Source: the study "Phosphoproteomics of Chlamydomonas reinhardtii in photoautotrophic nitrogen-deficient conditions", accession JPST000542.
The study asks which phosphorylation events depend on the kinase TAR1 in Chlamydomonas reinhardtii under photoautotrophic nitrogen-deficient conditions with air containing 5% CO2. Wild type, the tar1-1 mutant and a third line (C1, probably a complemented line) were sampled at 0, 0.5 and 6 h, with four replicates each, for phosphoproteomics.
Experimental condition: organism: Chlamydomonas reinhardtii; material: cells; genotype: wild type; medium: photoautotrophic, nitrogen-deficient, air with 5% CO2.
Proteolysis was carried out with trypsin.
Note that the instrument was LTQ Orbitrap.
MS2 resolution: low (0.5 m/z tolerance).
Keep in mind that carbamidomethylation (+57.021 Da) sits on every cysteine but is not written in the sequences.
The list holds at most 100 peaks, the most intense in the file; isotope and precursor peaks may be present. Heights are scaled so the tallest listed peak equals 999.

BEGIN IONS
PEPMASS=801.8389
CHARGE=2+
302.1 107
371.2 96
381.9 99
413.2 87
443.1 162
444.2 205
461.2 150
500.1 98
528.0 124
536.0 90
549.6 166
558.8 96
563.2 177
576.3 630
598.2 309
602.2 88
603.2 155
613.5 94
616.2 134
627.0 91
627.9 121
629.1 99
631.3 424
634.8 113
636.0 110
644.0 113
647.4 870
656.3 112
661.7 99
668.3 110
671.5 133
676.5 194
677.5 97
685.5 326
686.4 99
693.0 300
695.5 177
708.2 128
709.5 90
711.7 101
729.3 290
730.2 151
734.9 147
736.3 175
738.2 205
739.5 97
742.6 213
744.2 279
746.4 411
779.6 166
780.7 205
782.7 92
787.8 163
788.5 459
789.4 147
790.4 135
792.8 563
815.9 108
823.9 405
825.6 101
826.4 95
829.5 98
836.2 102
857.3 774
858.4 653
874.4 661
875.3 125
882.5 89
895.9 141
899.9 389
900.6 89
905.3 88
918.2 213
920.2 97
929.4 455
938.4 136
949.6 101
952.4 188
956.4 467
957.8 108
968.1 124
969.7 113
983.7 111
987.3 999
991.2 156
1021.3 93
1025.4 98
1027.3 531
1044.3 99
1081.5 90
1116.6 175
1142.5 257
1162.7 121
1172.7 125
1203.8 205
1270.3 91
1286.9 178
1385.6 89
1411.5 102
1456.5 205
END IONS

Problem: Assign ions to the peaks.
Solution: {"461.2": "y4", "576.3": "y5", "647.4": "y6", "746.4": "y7", "874.4": "y8", "987.3": "y9", "1116.6": "y10", "558.8": "y10^2", "693.0": "y12^2", "616.2": "b5", "857.3": "b7", "956.4": "b8", "1027.3": "b9", "1142.5": "b10", "1385.6": "b12", "1456.5": "b13", "302.1": "b3-H3PO4", "598.2": "b5-H2O", "631.3": "b6-H3PO4", "938.4": "b8-H2O", "929.4": "b9-H3PO4", "729.3": "b6 or y7-NH3", "792.8": "precursor-H2O^2", "875.3": "y8 13C"}

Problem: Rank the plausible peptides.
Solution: M[Oxidation]AT[Phospho]SELQVADQDAK - 0.90 or M[Oxidation]ATS[Phospho]ELQVADQDAK - 0.05
These differ only in where the modification sits.

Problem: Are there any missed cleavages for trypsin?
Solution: No missed sites.

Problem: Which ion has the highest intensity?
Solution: m/z 987.3 is labelled y9, which refers to the last 9 residues (LQVADQDAK), charge 1+.